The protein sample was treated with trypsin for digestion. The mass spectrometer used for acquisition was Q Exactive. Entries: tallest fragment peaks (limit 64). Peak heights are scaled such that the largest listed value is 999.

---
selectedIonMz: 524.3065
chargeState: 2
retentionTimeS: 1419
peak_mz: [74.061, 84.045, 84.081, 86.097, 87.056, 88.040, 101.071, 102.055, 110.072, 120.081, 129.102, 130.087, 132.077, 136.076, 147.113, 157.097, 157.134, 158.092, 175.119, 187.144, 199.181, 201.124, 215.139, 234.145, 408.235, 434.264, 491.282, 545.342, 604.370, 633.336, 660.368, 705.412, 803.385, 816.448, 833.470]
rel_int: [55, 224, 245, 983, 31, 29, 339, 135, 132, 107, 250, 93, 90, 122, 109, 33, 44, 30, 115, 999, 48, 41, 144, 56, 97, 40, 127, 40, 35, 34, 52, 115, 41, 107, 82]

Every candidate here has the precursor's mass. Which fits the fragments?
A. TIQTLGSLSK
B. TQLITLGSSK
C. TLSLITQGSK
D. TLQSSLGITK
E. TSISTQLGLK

Answer: A

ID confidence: 99%
Annotation: 74.061 a1, 84.045 Q-NH3 immonium, 84.081 K-NH3 immonium, 86.097 L/I immonium, 101.071 Q immonium, 129.102 y1-H2O, 130.087 y1-NH3, 147.113 y1, 187.144 a2, 201.124 int(SL), 215.139 b2, 234.145 y2, 408.235 y8-H2O²⁺, 434.264 y4, 491.282 y5, 604.370 y6, 705.412 y7, 816.448 y8-NH3, 833.470 y8